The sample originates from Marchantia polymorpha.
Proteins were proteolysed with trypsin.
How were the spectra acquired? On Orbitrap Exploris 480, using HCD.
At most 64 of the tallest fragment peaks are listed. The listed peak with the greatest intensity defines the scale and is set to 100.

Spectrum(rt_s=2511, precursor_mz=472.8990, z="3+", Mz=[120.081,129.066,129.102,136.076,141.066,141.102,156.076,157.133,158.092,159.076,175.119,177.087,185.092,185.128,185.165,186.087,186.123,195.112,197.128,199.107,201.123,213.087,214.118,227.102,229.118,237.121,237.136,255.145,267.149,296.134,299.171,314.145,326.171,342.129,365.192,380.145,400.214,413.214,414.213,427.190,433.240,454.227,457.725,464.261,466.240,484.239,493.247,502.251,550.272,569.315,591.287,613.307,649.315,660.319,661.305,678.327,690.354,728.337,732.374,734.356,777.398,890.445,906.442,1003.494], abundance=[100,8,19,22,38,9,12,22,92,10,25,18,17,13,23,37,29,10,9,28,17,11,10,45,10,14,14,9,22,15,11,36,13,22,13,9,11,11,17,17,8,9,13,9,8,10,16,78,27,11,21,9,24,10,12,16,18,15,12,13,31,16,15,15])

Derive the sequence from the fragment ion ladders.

With a charge of 3+, the precursor at m/z 472.8990 amounts to 1415.675 Da as a neutral molecule.

y ladder, read from the C-terminal end, beginning with water plus a proton (19.018):
y2 177.087: +158.069 = possibly A + S, or G + T (order not shown)
y3 314.145: +137.058 = H
y4 413.214: +99.069 = V
y5 550.272: +137.058 = H
y6 678.327: +128.055 = Q
y7 777.398: +99.071 = V
y8 906.442: +129.044 = E
y9 1003.494: +97.052 = P
Step from the final y ion to the whole peptide (MH+): 413.19 = unidentified residues

The b ladder begins at 1.007 (a proton) and is read from the N-terminus:
b2 186.087: +185.080 = possibly A + N, or G + Q (order not shown)
b3 299.171: +113.084 = L/I

Between the cleavages of b 299.171 and y 1003.494, by the precursor mass: 115.02 = D

Together the steps give <185.080>LDPEVQHVH<158.069>, with each open stretch written as its mass. Each L may be isoleucine.

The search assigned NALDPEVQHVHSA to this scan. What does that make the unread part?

NA accounts for the 185.080 gap (calc. 185.080).
SA accounts for the 158.069 gap (calc. 158.069).
The whole peptide comes to 1415.679 Da, against 1415.675 measured.

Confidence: high, 99%
Peak assignments: 158.092 [a2] | 502.251 [y9^2] | 186.087 [b2] | 314.145 [y3] | 777.398 [y7] | 550.272 [y5] | 342.129 [int DPE] | 591.287 [int PEVQH] | 690.354 [int PEVQHV] | 177.087 [y2] | 678.327 [y6] | 906.442 [y8] | 296.134 [y3-18] | 1003.494 [y9] | 365.192 [int VQH] | 326.171 [int LDP] | 661.305 [y6-17] | 299.171 [b3] | 413.214 [y4] | 660.319 [y6-18] | 159.076 [y2-18] | 464.261 [int VQHV] | 454.227 [int PEVQ]